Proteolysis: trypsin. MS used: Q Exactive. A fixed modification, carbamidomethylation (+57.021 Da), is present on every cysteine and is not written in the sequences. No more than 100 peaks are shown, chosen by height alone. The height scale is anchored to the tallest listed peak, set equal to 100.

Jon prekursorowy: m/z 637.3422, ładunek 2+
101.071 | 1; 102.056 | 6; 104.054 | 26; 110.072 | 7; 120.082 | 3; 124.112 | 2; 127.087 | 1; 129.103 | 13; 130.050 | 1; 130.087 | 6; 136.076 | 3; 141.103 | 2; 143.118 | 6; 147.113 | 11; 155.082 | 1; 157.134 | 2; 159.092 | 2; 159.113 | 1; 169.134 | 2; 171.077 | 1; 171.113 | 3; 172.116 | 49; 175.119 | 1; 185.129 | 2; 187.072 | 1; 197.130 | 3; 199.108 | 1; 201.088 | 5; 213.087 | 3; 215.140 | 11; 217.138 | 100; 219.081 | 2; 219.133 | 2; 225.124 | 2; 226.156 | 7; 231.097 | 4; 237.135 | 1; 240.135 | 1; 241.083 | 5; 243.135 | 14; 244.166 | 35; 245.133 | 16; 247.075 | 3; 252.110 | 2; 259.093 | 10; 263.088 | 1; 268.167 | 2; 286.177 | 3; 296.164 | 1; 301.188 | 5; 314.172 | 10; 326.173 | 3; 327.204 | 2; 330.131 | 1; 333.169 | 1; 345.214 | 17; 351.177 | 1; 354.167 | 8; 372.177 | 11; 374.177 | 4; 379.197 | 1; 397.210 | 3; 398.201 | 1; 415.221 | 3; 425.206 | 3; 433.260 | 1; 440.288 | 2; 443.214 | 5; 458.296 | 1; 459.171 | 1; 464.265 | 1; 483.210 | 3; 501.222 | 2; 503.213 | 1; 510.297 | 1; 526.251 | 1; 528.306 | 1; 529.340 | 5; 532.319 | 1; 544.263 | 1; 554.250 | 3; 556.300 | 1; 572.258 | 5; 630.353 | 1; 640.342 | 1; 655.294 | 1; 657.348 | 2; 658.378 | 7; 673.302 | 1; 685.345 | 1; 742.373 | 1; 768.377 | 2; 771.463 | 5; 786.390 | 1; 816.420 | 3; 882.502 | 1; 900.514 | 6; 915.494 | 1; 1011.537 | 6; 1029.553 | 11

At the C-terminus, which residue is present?
Lysine [K].

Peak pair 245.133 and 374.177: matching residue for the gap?
Here the gap is 129.044, a match for glutamate (E) with its residue mass of 129.043.

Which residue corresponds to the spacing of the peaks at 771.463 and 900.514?
With a residue mass of 129.043, glutamate (E) matches the gap of 129.051.

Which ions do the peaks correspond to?
y1 = 147.11, y2 = 244.17, y3 = 345.21, y4 = 458.30, y5 = 529.34, y6 = 658.38, y7 = 771.46, y8 = 900.51, y9 = 1029.55, b2 = 245.13, b3 = 374.18, b4 = 503.21, y1-H2O = 129.10, y1-NH3 = 130.09, y2-H2O = 226.16, y3-H2O = 327.20, y4-H2O = 440.29, y8-H2O = 882.50, y9-H2O = 1011.54, a2 = 217.14, internal AL-CO = 157.13, internal TP-CO = 171.11, internal AL = 185.13, internal LT-H2O = 197.13, internal TP = 199.11, internal EA = 201.09, internal LT = 215.14, internal IE-H2O = 225.12, internal EE-CO = 231.10, internal EE-H2O = 241.08, internal IE = 243.14, internal EE = 259.09, internal ALT-H2O = 268.17, internal ALT = 286.18, internal LEA-H2O = 296.16, internal LEA = 314.17, internal IEE-H2O = 354.17, internal IEE = 372.18, internal EALT = 415.22, internal ELEA = 443.21, internal EELE = 501.22, imm(E) = 102.06, imm(M) = 104.05

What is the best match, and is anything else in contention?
{"MIEELEALTPK": 0.99}

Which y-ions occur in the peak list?
y1, y2, y3, y4, y5, y6, y7, y8 and y9.